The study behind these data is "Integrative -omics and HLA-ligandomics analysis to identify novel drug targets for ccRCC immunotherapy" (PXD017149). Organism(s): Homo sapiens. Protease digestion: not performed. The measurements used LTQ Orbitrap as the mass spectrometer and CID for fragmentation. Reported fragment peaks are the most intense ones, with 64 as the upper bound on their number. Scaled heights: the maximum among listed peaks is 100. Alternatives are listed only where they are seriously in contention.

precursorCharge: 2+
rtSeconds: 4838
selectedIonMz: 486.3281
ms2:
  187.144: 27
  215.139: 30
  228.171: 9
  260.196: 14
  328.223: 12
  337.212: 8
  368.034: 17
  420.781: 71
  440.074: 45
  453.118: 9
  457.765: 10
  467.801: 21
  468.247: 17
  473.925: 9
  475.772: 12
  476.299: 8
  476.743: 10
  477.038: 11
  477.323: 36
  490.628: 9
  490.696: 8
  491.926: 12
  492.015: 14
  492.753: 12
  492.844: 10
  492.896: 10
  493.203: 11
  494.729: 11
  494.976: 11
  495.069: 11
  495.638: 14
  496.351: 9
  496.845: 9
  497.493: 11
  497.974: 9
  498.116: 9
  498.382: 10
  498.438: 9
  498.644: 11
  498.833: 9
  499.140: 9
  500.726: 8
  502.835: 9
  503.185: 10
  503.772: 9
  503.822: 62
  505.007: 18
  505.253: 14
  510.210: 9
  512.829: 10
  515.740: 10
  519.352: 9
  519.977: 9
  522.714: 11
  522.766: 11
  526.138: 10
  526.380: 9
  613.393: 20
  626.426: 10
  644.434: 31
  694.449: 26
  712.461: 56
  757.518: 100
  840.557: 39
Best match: TLLTAIVKL
Confidence in the match: 99%
Modifications: none
Precursor error: -1.0 ppm
Species: Homo sapiens
Precursor neutral mass: 970.642 Da
Order not fixed by the main ion series: T1-L2, T4-I6
Peak assignments:
ion	m/z
a2	187.144
b2	215.139
internal VK	228.171
y2	260.196
b3	328.223
b8 2+	420.781
parent-H2O 2+	477.323
b6	613.393
y6-H2O	626.426
y6	644.434
b7-H2O	694.449
b7	712.461
y7	757.518
b8	840.557